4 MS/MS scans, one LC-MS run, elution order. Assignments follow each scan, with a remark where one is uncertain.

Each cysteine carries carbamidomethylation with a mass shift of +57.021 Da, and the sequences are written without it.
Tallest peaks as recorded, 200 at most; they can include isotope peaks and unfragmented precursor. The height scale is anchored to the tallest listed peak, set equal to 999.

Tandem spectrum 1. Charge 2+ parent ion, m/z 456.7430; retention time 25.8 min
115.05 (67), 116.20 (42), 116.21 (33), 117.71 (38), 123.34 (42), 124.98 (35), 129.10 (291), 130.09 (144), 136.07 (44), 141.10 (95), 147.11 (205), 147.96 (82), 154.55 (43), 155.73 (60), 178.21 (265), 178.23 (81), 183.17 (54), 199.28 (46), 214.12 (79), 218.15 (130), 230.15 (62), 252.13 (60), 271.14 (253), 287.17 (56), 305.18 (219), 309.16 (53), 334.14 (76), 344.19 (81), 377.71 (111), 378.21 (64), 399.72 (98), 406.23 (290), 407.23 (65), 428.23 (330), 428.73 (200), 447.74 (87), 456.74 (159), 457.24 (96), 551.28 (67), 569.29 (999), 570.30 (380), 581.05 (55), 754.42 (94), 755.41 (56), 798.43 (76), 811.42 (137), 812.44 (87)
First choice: none found

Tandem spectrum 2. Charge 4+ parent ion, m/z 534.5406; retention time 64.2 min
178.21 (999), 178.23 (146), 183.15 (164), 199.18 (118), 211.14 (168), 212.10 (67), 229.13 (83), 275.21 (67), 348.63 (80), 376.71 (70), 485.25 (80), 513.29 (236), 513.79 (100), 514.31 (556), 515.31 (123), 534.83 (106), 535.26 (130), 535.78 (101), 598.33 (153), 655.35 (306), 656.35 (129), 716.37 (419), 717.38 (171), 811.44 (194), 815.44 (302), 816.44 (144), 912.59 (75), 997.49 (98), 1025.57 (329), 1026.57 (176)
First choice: unidentified

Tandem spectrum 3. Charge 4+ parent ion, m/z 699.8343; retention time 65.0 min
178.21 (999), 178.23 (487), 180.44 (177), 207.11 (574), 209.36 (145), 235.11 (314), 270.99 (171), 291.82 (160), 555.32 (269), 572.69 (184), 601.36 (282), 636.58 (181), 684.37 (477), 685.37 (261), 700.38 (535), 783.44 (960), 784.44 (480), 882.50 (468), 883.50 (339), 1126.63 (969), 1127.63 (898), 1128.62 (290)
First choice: no reliable match

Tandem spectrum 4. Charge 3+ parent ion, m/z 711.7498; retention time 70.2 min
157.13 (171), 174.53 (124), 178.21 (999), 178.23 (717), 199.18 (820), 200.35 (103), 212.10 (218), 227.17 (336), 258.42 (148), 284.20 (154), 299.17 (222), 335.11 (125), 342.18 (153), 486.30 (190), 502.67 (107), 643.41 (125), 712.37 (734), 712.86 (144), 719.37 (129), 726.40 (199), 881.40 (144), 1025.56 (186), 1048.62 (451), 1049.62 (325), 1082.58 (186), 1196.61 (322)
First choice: none found

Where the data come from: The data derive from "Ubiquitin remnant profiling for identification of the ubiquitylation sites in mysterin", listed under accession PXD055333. The biological source of the sample is Homo sapiens. Peptides were produced with trypsin as the protease. The instrument in this experiment was Orbitrap Fusion Lumos; ions were fragmented by HCD.